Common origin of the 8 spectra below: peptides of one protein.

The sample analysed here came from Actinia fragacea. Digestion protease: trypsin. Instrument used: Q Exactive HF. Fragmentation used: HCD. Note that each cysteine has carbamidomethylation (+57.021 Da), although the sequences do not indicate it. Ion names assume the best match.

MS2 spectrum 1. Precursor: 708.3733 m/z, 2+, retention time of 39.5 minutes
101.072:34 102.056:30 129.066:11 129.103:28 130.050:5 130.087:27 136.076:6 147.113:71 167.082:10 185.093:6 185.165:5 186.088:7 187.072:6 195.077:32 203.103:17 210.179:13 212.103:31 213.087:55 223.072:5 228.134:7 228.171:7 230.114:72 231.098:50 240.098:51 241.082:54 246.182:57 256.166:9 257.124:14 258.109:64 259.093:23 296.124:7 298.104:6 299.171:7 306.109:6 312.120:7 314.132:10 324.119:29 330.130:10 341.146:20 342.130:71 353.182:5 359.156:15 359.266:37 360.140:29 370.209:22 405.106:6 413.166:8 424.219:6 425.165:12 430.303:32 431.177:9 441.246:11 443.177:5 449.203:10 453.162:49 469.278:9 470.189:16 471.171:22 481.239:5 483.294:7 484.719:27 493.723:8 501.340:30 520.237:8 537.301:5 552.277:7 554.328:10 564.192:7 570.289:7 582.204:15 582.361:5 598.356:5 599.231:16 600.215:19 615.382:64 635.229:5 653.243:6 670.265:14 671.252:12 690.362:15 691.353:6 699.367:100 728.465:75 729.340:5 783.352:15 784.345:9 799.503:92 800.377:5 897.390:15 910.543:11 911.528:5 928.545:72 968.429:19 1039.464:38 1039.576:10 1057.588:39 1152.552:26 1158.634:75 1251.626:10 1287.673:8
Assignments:
ion	m/z
y1 +K	147.113
y2 +V	246.182
y3 +L	359.266
y4 +A	430.303
y5 +A	501.340
y6 +N	615.382
y7 +L	728.465
y8 +A	799.503
y9 +E	928.545
y10 +E	1057.588
y11 +T	1158.634
y12 +E	1287.673
b2 +QE	258.109
b3 +T	359.156
y1-H2O	129.103
y1-NH3	130.087
y2-H2O	228.171
y6-NH3	598.356
y9-H2O	910.543
y9-NH3	911.528
y10-H2O	1039.576
b2-H2O	240.098
b2-NH3	241.082
b3-H2O	341.146
b3-NH3	342.130
b4-H2O	470.189
b4-NH3	471.171
b5-H2O	599.231
b5-NH3	600.215
b6-H2O	670.265
b6-NH3	671.252
b7-H2O	783.352
b8-H2O	897.390
b9-H2O	968.429
b10-H2O	1039.464
b11-H2O	1152.552
b12-H2O	1251.626
a1	101.072
a2	230.114
prec-H2O²⁺	699.367
internal-NA	186.088
internal-ET-CO	203.103
internal-ET-H2O	213.087
internal-LN	228.134
internal-ET	231.098
internal-AAL	256.166
internal-NAA	257.124
internal-EE	259.093
internal-ALN	299.171
internal-EEA-H2O	312.120
internal-EEA	330.130
internal-ETE	360.140
internal-ALNA	370.209
internal-TEEA	431.177
imm. E	102.056
Top hit: QETEEALNAALVK
Estimated probability: 0.99
Not ruled out: none

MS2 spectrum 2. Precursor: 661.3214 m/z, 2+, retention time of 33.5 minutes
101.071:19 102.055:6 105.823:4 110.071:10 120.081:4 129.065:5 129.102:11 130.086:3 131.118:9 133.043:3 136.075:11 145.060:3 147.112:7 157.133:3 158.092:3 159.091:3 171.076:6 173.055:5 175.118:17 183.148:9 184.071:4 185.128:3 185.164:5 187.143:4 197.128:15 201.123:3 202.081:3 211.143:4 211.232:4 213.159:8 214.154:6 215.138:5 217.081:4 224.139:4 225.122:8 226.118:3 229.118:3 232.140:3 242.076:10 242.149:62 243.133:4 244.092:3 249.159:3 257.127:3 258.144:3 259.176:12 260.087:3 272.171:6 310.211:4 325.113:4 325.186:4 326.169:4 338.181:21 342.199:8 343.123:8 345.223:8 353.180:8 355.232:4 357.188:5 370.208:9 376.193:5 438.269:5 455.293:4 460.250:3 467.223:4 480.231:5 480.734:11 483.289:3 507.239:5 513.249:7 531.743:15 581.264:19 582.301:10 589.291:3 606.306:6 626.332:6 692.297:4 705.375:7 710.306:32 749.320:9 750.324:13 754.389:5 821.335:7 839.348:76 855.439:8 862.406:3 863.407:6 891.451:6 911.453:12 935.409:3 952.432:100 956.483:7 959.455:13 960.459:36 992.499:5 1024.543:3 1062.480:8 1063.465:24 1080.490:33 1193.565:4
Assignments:
ion	m/z
y1 +R	175.118
y2 +Y	338.181
y3 +E	467.223
y4 +N	581.264
y5 +E	710.306
y6 +E	839.348
y7 +L	952.432
y8 +Q	1080.490
y9 +L	1193.565
b2 +GA	129.065
b3 +L	242.149
b4 +Q	370.208
b5 +L	483.289
y1-NH3	158.092
y5-H2O	692.297
y6-H2O	821.335
y7-NH3	935.409
y8-H2O	1062.480
y8-NH3	1063.465
y8-H2O²⁺	531.743
b3-H2O	224.139
b4-NH3	353.180
a2	101.071
a3	214.154
a5	455.293
internal-AL-CO	157.133
internal-AL	185.128
internal-LE-CO	215.138
internal-LE-H2O	225.122
internal-LE	243.133
internal-EN	244.092
internal-LQL	355.232
imm. E	102.055
imm. Y	136.075
Top hit: GALQLEENEYR
Estimated probability: 0.99
Not ruled out: none

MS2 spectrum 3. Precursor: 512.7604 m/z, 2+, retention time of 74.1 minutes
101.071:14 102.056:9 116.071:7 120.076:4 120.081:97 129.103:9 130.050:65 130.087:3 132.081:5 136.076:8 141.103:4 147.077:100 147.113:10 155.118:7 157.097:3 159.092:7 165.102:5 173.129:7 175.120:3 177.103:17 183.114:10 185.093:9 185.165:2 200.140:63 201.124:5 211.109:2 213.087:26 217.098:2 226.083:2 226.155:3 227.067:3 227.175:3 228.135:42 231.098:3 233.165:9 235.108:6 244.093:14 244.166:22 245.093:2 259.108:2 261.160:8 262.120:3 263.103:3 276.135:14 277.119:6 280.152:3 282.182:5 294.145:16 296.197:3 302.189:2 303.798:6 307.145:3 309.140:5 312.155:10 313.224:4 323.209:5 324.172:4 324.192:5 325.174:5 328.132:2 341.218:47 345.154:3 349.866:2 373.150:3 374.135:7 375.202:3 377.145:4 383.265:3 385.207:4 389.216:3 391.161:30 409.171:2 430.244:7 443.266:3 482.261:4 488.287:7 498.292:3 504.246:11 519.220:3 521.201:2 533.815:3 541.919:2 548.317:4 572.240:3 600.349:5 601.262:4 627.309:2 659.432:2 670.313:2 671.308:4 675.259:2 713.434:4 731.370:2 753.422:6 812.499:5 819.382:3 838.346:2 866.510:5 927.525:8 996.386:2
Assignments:
ion	m/z
y1 +Q	147.077
y2 +F	294.145
y3 +D	409.171
b2 +NL	228.135
b3 +L	341.218
b4 +F	488.287
b6 +QD	731.370
y1-NH3	130.050
y2-H2O	276.135
y2-NH3	277.119
y3-H2O	391.161
y4-H2O	519.220
b2-NH3	211.109
b3-H2O	323.209
b3-NH3	324.192
a2	200.140
a3	313.224
prec-NH3²⁺	504.246
internal-LL	227.175
internal-LF-CO	233.165
internal-DF-CO	235.108
internal-QD	244.093
internal-LF	261.160
internal-DF	263.103
internal-LFQ	389.216
imm. Q	101.071
imm. F	120.081
Top hit: NLLFQDFQ
Estimated probability: 0.99
Not ruled out: none

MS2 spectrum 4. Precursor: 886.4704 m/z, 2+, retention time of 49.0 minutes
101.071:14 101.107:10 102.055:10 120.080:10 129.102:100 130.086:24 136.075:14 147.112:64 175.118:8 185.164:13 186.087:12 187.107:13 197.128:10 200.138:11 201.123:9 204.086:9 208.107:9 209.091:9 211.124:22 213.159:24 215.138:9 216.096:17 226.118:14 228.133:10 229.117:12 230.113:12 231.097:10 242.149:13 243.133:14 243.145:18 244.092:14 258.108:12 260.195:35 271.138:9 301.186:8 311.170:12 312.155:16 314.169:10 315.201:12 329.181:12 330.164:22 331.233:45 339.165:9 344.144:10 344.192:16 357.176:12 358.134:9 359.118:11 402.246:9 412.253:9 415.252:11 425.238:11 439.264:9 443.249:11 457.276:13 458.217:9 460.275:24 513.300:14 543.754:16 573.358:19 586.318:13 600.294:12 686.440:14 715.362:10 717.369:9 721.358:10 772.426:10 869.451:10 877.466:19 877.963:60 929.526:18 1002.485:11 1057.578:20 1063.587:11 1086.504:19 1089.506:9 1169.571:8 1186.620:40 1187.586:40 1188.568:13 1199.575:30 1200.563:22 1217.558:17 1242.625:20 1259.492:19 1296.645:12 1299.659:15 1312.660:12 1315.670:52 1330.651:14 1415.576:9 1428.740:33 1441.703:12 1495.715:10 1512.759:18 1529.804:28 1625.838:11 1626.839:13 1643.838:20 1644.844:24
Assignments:
ion	m/z
y1 +K	147.112
y2 +L	260.195
y3 +A	331.233
y4 +E	460.275
y5 +L	573.358
y6 +L	686.440
y8 +NE	929.526
y9 +Q	1057.578
y10 +E	1186.620
y11 +E	1315.670
y12 +L	1428.740
y13 +T	1529.804
y14 +N	1643.838
b2 +KN	243.145
b3 +T	344.192
b4 +L	457.276
b5 +E	586.318
b6 +E	715.362
b9 +QNE	1086.504
b9²⁺	543.754
b10 +L	1199.575
b10²⁺	600.294
b11 +L	1312.660
b12 +E	1441.703
b12²⁺	721.358
b13 +A	1512.759
b14 +L	1625.838
y1-H2O	129.102
y1-NH3	130.086
y4-NH3	443.249
y14-NH3	1626.839
b2-NH3	226.118
b4-H2O	439.264
b13-NH3	1495.715
a1	101.107
prec-H2O²⁺	877.466
prec-NH3²⁺	877.963
internal-TL-H2O	197.128
internal-TL	215.138
internal-NT	216.096
internal-EQ-CO	230.113
internal-LE	243.133
internal-NE	244.092
internal-EQ	258.108
internal-NTL-H2O	311.170
internal-LEA	314.169
internal-NTL	329.181
internal-NEL-H2O	339.165
internal-NEL	357.176
imm. Q	101.071
imm. E	102.055
y14 13C	1644.844
Top hit: KNTLEEQNELLEALK
Estimated probability: 0.99
Not ruled out: none

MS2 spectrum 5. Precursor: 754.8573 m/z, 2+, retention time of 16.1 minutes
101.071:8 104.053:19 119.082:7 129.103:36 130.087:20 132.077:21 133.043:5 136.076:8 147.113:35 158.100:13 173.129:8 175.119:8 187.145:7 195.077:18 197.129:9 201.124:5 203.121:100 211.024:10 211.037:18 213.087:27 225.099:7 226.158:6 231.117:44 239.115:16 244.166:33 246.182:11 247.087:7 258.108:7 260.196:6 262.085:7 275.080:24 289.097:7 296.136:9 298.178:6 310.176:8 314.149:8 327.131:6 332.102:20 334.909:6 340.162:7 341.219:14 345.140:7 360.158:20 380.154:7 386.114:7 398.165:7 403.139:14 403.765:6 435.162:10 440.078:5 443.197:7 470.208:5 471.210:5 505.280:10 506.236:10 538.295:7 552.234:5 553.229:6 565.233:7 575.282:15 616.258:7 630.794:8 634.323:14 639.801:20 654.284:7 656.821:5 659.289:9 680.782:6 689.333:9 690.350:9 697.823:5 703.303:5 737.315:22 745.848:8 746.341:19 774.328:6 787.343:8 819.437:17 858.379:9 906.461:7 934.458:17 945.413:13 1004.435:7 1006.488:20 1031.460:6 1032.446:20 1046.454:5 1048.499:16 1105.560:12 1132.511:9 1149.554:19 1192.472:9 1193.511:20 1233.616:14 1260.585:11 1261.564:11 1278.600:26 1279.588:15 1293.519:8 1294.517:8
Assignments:
ion	m/z
y1 +K	147.113
y2 +V	246.182
y4 +MQ	505.280
y5 +E	634.323
y7 +GK	819.437
y8 +D	934.458
y9 +N	1048.499
y10 +T	1149.554
y10²⁺	575.282
y11 +E	1278.600
y11²⁺	639.801
y12²⁺ +V	689.333
b2 +MV	231.117
b3 +E	360.158
b9	1004.435
y1-H2O	129.103
y1-NH3	130.087
y11-H2O	1260.585
y11-NH3	1261.564
y11-H2O²⁺	630.794
b4-H2O	443.197
a2	203.121
prec-H2O²⁺	745.848
prec-NH3²⁺	746.341
internal-ETN-H2O	327.131
internal-ETN	345.140
imm. Q	101.071
imm. M	104.053
Top hit: MVETNDGKEMQVK
Estimated probability: 0.99
Not ruled out: none

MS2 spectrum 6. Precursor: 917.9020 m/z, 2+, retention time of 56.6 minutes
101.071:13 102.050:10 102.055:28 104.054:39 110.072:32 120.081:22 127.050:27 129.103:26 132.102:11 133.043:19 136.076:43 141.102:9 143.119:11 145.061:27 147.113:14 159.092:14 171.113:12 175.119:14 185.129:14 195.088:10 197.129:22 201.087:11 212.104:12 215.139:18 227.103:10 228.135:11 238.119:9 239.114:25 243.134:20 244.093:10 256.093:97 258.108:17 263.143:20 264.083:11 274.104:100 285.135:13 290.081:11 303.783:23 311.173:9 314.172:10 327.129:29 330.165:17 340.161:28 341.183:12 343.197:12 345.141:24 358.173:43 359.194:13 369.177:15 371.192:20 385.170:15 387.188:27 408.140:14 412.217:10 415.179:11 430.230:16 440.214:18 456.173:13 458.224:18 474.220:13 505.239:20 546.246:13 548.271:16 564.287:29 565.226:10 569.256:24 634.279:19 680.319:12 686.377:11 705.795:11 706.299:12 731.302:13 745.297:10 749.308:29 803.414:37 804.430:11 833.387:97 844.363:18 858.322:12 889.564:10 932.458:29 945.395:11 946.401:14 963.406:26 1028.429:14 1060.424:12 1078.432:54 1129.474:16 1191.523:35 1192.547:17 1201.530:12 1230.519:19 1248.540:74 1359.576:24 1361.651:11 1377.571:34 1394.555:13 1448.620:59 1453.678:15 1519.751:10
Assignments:
ion	m/z
y3 +HTT	358.173
y4 +F	505.239
y5 +E	634.279
y6 +D	749.308
y8 +DV	963.406
y9 +D	1078.432
y10 +I	1191.523
y11 +G	1248.540
y12 +E	1377.571
y13 +A	1448.620
b2 +GS	145.061
b3 +E	274.104
b4 +I	387.188
b5 +A	458.224
b12	1201.530
y1-H2O	102.055
y3-H2O	340.161
y6-H2O	731.302
y8-H2O	945.395
y9-H2O	1060.424
y11-H2O	1230.519
y12-H2O	1359.576
b2-H2O	127.050
b3-H2O	256.093
b4-H2O	369.177
b5-H2O	440.214
b6-H2O	569.256
a4	359.194
a5	430.230
internal-GI-CO	143.119
internal-GI	171.113
internal-IA	185.129
internal-AE	201.087
internal-EI-CO	215.139
internal-HT	239.114
internal-EI	243.134
internal-AEG	258.108
internal-FH	285.135
internal-EIA	314.172
internal-SEI	330.165
internal-IAEG	371.192
internal-EGID	415.179
imm. H	110.072
imm. F	120.081
Top hit: GSEIAEGIDDVDEFHTT
Estimated probability: 0.99
Not ruled out: none

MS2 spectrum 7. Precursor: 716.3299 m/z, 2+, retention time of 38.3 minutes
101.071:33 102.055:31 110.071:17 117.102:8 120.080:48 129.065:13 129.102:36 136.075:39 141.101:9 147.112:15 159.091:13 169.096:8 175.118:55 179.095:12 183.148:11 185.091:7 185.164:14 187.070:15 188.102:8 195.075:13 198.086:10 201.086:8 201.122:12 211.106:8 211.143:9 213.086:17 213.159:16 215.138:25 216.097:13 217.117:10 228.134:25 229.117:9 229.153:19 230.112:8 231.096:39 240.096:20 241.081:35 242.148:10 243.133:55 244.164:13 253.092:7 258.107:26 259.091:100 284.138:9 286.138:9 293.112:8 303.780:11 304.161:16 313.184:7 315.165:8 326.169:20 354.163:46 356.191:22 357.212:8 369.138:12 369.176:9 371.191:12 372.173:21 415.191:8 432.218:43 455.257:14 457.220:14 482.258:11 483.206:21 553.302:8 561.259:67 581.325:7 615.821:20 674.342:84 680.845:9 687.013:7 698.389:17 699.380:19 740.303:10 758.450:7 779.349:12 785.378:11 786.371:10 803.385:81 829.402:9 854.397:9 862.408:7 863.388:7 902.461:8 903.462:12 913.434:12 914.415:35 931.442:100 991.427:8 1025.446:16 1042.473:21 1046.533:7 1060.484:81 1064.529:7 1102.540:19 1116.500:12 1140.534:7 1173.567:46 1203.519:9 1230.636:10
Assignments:
ion	m/z
y1 +R	175.118
y2 +E	304.161
y3 +Q	432.218
y4 +E	561.259
y5 +L	674.342
y6 +E	803.385
y7 +Q	931.442
y8 +E	1060.484
y9 +L	1173.567
b2 +EE	259.091
b3 +L	372.173
y3-NH3	415.191
y6-H2O	785.378
y7-H2O	913.434
y7-NH3	914.415
y7-H2O²⁺	457.220
y8-H2O	1042.473
b2-H2O	241.081
b3-H2O	354.163
b4-H2O	483.206
b6-H2O	740.303
a1	102.055
a2	231.096
internal-EL-CO	215.138
internal-EQ-CO	230.112
internal-EQ-H2O	240.096
internal-EL	243.133
internal-EQ	258.107
internal-LEQ	371.191
imm. Q	101.071
Top hit: EELEQELEQER
Estimated probability: 0.99
Not ruled out: none

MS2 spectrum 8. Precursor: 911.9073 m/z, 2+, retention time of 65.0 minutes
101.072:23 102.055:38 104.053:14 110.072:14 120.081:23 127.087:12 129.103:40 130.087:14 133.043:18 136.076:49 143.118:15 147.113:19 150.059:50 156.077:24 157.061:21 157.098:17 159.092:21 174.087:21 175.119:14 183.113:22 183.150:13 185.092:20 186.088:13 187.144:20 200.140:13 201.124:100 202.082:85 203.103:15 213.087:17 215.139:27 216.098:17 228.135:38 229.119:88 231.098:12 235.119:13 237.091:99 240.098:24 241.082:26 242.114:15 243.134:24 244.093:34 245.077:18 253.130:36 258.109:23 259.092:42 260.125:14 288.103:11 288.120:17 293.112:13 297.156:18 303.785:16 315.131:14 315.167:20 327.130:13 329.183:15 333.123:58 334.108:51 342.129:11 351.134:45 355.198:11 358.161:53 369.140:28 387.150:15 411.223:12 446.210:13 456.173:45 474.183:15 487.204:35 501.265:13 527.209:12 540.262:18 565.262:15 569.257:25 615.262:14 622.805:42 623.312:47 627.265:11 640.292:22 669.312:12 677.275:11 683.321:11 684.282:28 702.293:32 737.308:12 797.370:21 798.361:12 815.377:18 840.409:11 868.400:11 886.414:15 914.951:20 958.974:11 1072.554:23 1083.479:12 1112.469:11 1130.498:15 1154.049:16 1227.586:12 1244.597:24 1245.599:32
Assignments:
ion	m/z
y1 +M	150.059
y2 +S	237.091
y3 +N	351.134
y5 +TI	565.262
b2 +DL	229.119
b3 +E	358.161
b4 +E	487.204
b5 +Q	615.262
b6 +S	702.293
b7 +L	815.377
b8 +A	886.414
y3-H2O	333.123
y3-NH3	334.108
y4-H2O	446.210
y6-NH3	677.275
b6-H2O	684.282
b7-H2O	797.370
b8-H2O	868.400
b10-NH3	1112.469
a2	201.124
internal-INS-H2O	297.156
internal-ANE	315.131
internal-INS	315.167
internal-QSL	329.183
internal-EEQ-H2O	369.140
internal-EEQ	387.150
internal-EEQS	474.183
imm. Q	101.072
imm. E	102.055
imm. M	104.053
Top hit: DLEEQSLANEETINSM
Estimated probability: 0.99
Not ruled out: none

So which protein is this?
Myosin heavy chain, striated muscle-like isoform X1 (LOC116299520, A0A6P8IE54, Actinia tenebrosa).